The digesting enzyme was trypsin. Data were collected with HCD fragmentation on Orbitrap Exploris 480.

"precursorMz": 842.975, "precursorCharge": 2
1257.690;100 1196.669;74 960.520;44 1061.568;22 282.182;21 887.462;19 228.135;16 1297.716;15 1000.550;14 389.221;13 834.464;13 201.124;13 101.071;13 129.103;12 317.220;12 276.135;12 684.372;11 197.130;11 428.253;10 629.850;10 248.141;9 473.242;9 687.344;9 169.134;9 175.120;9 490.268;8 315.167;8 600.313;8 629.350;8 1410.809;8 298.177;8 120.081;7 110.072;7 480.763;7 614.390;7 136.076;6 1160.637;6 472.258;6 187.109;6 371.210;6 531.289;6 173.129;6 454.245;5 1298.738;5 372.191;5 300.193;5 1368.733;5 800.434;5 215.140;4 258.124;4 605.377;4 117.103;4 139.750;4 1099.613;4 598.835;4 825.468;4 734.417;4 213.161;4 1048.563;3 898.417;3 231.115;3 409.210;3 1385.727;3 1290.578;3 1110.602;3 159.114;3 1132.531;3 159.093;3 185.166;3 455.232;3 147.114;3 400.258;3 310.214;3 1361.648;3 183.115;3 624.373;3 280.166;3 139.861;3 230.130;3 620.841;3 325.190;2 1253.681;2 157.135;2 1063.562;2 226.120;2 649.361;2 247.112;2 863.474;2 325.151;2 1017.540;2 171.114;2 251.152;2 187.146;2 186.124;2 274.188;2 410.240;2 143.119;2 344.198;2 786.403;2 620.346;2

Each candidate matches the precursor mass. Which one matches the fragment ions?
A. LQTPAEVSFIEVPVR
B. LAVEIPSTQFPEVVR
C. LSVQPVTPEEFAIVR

Answer: C

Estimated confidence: 99%
Ion assignments: 175.120 is y(1), 274.188 is y(2), 605.377 is y(5), 734.417 is y(6), 863.474 is y(7), 960.520 is y(8), 480.763 is y(8)^2, 1061.568 is y(9), 531.289 is y(9)^2, 1160.637 is y(10), 1257.690 is y(11), 629.350 is y(11)^2, 201.124 is b(2), 300.193 is b(3), 428.253 is b(4), 624.373 is b(6), 620.346 is y(11)-H2O^2, 620.841 is y(11)-NH3^2, 1368.733 is y(12)-NH3, 684.372 is y(12)-H2O^2, 183.115 is b(2)-H2O, 282.182 is b(3)-H2O, 410.240 is b(4)-H2O, 173.129 is a(2), 400.258 is a(4), 834.464 is p-NH3^2, 159.114 is int SV-CO, 169.134 is int PV-CO, 185.166 is int IV-CO, 187.109 is int SV, 197.130 is int PV, 213.161 is int IV, 226.120 is int QP, 228.135 is int VQ, 280.166 is int PVT-H2O, 298.177 is int PVT, 315.167 is int SVQ, 325.190 is int VQP, 101.071 is immonium Q, 120.081 is immonium F, 629.850 is y(11)^2 13C
Further peaks fit a co-eluting peptide: QFLTPVISLSPEQAR (2+), giving 276.135 is b(2), 389.221 is b(3), 490.268 is b(4), 600.313 is y(5), 687.344 is y(6), 800.434 is y(7), 887.462 is y(8), 1000.550 is y(9), 1099.613 is y(10), 1196.669 is y(11), 1297.716 is y(12), 1410.809 is y(13)